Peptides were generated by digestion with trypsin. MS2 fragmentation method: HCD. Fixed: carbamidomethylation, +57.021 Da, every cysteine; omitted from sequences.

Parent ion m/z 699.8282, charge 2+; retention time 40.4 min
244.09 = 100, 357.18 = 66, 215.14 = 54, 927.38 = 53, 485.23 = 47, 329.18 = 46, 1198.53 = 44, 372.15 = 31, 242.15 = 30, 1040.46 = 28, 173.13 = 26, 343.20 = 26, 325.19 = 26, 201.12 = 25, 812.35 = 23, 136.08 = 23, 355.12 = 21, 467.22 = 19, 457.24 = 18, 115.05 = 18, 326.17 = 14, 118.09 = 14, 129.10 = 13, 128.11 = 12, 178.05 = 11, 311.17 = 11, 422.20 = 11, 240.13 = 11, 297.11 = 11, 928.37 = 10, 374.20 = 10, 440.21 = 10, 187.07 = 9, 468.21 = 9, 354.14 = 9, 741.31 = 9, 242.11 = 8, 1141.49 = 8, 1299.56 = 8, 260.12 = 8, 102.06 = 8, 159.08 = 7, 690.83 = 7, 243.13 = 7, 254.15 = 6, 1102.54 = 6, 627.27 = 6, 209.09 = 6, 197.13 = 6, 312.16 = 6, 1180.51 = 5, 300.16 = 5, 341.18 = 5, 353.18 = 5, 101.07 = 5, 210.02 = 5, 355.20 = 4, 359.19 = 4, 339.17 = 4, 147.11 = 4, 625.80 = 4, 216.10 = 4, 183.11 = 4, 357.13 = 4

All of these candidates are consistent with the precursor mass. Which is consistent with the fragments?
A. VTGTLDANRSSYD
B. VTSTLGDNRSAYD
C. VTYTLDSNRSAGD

A; VTGTLDANRSSYD.

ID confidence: very high, 99%
Peaks accounted for:
136.08 Imm-Y
173.13 a2
183.11 b2-18
201.12 b2
240.13 b3-18
242.11 int TGT-18
260.12 int TGT
297.11 y2
300.16 int LDA
341.18 b4-18
359.19 b4
627.27 y5
690.83 prec-18^2
741.31 y6
812.35 y7
927.38 y8
1040.46 y9
1102.54 b11
1180.51 y11-18
1198.53 y11